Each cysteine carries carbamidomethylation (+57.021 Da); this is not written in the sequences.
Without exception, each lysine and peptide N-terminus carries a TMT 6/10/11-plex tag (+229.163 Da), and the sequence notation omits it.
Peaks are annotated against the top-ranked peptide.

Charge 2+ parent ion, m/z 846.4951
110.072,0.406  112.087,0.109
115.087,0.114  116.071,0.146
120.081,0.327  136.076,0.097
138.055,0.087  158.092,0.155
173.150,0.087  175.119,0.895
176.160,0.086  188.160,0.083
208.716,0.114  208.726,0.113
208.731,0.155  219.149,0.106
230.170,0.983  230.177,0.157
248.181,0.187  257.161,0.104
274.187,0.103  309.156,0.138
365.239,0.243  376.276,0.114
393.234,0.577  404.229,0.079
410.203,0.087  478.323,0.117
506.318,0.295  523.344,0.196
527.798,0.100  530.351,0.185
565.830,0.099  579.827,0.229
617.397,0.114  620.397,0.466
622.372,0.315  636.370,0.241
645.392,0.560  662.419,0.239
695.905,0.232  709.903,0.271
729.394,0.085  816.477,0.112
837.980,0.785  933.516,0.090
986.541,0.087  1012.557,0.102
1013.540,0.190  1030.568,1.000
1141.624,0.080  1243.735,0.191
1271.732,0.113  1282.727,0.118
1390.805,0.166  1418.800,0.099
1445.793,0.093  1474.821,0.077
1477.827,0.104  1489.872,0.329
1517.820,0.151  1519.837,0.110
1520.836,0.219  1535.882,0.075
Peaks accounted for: {"immonium R-NH3": 112.087, "immonium F": 120.081, "immonium Y": 136.076, "y1-NH3": 158.092, "y1": 175.119, "tag ion": 230.170, "y2-NH3": 257.161, "y2": 274.187, "internal-PPN": 309.156, "a1": 365.239, "b1": 393.234, "y3-NH3": 404.229, "internal-PPNT": 410.203, "a2": 478.323, "b2": 506.318, "b7-NH3^2": 527.798, "b8^2": 579.827, "b9^2": 636.370, "b3-NH3": 645.392, "b3": 662.419, "b10^2": 709.903, "prec-NH3^2": 837.980, "y8": 933.516, "y9-H2O": 1012.557, "y9-NH3": 1013.540, "y9": 1030.568, "b8-NH3": 1141.624, "a9": 1243.735, "b9": 1271.732, "y11-NH3": 1282.727, "a10": 1390.805, "b10": 1418.800}
Leading candidate: YLRPPNTSLFVR
Conf.: 99%
Chemical formula: C76[13C]4H127N20[15N]O19
Calculated mass: 1690.9722 Da
Precursor error: +2.1 ppm
Explained intensity: 64%
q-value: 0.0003
Organism: Homo sapiens
Order not shown by the fragments: P5-S8

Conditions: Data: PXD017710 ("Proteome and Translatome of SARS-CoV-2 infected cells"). Biological source: Homo sapiens. The proteins underwent trypsin digestion. Setup: Q Exactive HF, HCD.